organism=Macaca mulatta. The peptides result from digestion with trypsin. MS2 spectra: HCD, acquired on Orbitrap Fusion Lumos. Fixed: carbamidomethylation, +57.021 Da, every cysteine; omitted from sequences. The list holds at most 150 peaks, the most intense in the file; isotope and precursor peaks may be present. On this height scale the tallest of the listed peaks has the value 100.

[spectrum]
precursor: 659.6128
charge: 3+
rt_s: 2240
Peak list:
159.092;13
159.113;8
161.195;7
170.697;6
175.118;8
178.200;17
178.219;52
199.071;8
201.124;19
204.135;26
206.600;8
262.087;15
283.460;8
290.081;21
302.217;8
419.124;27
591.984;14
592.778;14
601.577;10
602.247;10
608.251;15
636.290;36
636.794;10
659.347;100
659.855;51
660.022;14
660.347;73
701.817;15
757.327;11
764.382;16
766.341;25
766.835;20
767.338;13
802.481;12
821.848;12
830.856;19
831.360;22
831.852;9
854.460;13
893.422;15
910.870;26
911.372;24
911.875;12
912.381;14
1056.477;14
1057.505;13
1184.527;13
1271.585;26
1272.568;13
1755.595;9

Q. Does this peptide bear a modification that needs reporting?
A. Nope.

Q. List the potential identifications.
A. GVCEEMSGAYEKTDTDGK
Assignment confidence: confident, 99%

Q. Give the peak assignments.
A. y2 (204.14), internal CE-CO (262.09), internal CE (290.08), internal CEE (419.12), y11++ (592.78), y6 (636.29), y13++ (701.82), y14-H2O++ (757.33), y7 (764.38), y14++ (766.34), y15-H2O++ (821.85), y15++ (830.86), y15++ isotope (831.36), y8 (893.42), y16++ (910.87), y16++ isotope (911.37), y16++ 2nd isotope (911.88), y16++ 3rd isotope (912.38), y9 (1056.48), y11 (1184.53), y12 (1271.59)

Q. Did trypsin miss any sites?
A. It contains 1, located after K12.

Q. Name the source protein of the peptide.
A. Protein AMBP (AMBP, A0A5F8A822), residues 89 to 106 (other genes whose proteins hold it: 1).

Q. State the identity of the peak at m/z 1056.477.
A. The peak at m/z 1056.477 is y9: the last 9 residues (YEKTDTDGK), charge 1+.

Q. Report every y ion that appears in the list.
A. y2, y6, y7, y8, y9, y11, y12, y13, y14, y15 and y16.